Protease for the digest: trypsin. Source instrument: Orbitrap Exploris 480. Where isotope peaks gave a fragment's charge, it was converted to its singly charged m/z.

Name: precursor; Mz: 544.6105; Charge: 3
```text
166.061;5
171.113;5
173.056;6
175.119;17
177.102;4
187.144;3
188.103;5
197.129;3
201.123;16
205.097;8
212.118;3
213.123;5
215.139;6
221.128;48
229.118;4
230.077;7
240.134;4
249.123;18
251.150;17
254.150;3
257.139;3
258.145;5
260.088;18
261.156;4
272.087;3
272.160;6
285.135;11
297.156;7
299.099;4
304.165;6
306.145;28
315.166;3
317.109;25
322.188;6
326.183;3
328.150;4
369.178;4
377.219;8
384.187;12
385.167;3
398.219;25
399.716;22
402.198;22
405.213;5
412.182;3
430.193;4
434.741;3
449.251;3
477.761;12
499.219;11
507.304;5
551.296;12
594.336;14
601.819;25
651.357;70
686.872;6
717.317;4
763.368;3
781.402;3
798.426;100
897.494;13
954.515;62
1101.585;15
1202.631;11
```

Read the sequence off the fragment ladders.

The neutral mass is 1630.810 Da for the 3+ precursor at m/z 544.6105.

From a start of water plus a proton (19.018), the y ions read from the C-terminal end:
y1 175.119: +156.101 = R
y2 322.188: +147.069 = F
y3 507.304: +185.116 = K(+57.02)
y4 594.336: +87.032 = S
y5 651.357: +57.021 = G
y6 798.426: +147.069 = F
y7 897.494: +99.068 = V
y8 954.515: +57.021 = G
y9 1101.585: +147.070 = F
y10 1202.631: +101.046 = T
MH+ exceeds the last y ion by 429.19, corresponding to an unread stretch

b fragments, read from the N-terminus, starting with one proton (1.007):
b ion 260.088: +259.081 = a mass that would fit C(+57.02) + V, or M + Q
b ion 317.109: +57.021 = G
b ion 430.193: +113.084 = L/I

Result: <259.081>GLTFGVFGSK[Carbamidomethyl]FR, incomplete where a mass is shown. L is written for L/I.

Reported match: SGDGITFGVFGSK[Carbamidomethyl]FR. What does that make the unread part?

259.081 Da is SGD, whose residues add up to 259.080.
Its calculated mass is 1630.810 Da, and the precursor gives 1630.810.

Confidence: 90%
Interpreted peaks: GI internal (171.113), GD internal (173.056), y1 (175.119), FG-CO internal (177.102), IT-CO internal (187.144), IT-H2O internal (197.129), FG internal (205.097), IT internal (215.139), TF-CO internal (221.128), GDG internal (230.077), TF internal (249.123), GIT-H2O internal (254.150), b3 (260.088), GIT internal (272.160), b4-H2O (299.099), FGV internal (304.165), TFG internal (306.145), b4 (317.109), y2 (322.188), y5++ (326.183), y6++ (399.716), a5 (402.198), TFGV internal (405.213), b5-H2O (412.182), b5 (430.193), y7++ (449.251), y8++ (477.761), y3 (507.304), y9++ (551.296), y4 (594.336), y10++ (601.819), y5 (651.357), y12++ (686.872), b8-H2O (717.317), y6-NH3 (781.402), y6 (798.426), y7 (897.494), y8 (954.515), y9 (1101.585), y10 (1202.631)